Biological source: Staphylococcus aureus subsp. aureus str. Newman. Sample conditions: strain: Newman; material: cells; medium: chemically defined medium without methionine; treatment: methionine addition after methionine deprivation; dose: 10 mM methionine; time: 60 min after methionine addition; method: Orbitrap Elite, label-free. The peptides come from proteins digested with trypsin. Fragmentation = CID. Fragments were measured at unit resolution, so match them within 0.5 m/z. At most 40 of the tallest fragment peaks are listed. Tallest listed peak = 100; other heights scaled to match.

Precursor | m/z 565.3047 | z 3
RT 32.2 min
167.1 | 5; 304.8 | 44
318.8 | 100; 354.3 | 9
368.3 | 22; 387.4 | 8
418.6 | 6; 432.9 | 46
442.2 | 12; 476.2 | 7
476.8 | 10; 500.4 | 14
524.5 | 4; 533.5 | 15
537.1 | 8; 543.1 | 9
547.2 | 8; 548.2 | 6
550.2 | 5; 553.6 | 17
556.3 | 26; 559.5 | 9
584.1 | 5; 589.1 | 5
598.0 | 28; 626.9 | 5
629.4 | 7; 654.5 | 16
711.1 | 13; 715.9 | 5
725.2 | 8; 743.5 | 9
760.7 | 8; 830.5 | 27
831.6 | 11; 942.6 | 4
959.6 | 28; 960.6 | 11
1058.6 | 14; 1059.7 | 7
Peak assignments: 387.4 -> y3 +LVR | 500.4 -> y4 +I | 629.4 -> y5 +E | 743.5 -> y6 +N | 830.5 -> y7 +S | 959.6 -> y8 +E | 1058.6 -> y9 +V | 626.9 -> y10^2 +H[Carbamidomethyl] | 442.2 -> b4 | 318.8 -> b5^2 +H[Carbamidomethyl] | 368.3 -> b6^2 +V | 432.9 -> b7^2 +E | 476.2 -> b8^2 +S | 533.5 -> b9^2 +N | 598.0 -> b10^2 +E | 654.5 -> b11^2 +I | 711.1 -> b12^2 +L | 760.7 -> b13^2 +V | 942.6 -> y8-NH3 | 524.5 -> b9-H2O^2 | 559.5 -> precursor-H2O^3 | 831.6 -> y7+i | 960.6 -> y8+i | 1059.7 -> y9+i
Ranked matches:
- GRVEH[Carbamidomethyl]VESNEILVR (high)
Mods: carbamidomethylation on H5
Formula: C71H120N24O24
Monoisotopic mass: 1692.8907 Da
Matched intensity: 71%
Cleavages seen: 10 of 13
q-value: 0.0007
Protein match: DNA-directed RNA polymerase subunit beta (rpoB, A6QEJ4)
Location: 679-692
Neutral mass: 1692.892 Da
Order taken from the database: G1-E4